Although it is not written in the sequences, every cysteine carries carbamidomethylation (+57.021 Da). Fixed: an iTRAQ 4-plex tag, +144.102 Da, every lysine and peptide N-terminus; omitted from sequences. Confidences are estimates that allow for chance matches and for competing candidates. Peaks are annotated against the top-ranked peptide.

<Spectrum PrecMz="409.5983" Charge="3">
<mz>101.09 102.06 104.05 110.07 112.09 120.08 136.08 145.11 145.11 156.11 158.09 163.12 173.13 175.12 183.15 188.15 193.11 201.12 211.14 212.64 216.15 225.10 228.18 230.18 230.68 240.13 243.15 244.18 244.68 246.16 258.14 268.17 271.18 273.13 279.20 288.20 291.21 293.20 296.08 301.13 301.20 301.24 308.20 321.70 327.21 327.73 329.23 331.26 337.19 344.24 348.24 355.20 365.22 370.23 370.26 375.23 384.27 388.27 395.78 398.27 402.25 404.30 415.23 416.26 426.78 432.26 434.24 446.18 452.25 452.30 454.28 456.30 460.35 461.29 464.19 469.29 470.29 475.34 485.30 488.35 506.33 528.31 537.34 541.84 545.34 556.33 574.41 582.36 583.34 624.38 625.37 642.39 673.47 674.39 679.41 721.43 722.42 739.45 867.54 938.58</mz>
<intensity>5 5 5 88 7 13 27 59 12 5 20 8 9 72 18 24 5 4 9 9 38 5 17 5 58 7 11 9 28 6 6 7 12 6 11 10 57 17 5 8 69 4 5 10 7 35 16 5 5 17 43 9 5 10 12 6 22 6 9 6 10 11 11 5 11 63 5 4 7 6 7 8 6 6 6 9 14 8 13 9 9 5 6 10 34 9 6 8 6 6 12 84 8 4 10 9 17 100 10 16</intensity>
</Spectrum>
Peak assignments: 175.12 y1; 288.20 y2; 375.23 y3; 432.26 y4; 545.34 y5; 642.39 y6; 321.70 y6²⁺; 739.45 y7; 370.23 y7²⁺; 506.33 y8²⁺; 216.15 b1; 488.35 b2; 244.68 b2²⁺; 293.20 b3²⁺; 398.27 b5²⁺; 426.78 b6²⁺; 470.29 b7²⁺; 158.09 y1-NH3; 271.18 y2-NH3; 415.23 y4-NH3; 528.31 y5-NH3; 624.38 y6-H2O; 625.37 y6-NH3; 721.43 y7-H2O; 722.42 y7-NH3; 461.29 b7-H2O²⁺; 188.15 a1; 460.35 a2; 173.13 internal SL-CO; 183.15 internal PL-CO; 201.12 internal SL; 211.14 internal PL; 240.13 internal LGS-H2O; 258.14 internal LGS; 268.17 internal PLG; 308.20 internal PPL; 355.20 internal PLGS; 365.22 internal PPLG; 370.26 internal KP; 452.25 internal PPLGS; 112.09 imm. R-NH3; 145.11 whole tag
Candidate: AKPPLGSLR - near certain
PTMs: only the fixed ones
Backbone bonds with an ion: 8 of 8
Termini: one end was not made by the enzyme

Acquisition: Organism of origin: Mus musculus. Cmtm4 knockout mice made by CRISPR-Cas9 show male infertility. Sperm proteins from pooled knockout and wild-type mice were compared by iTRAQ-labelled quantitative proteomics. Sample conditions: material: sperm; itraq mix: Cmtm4 knockout and wild type. Proteolysis: trypsin. For these measurements the instrument was Q Exactive.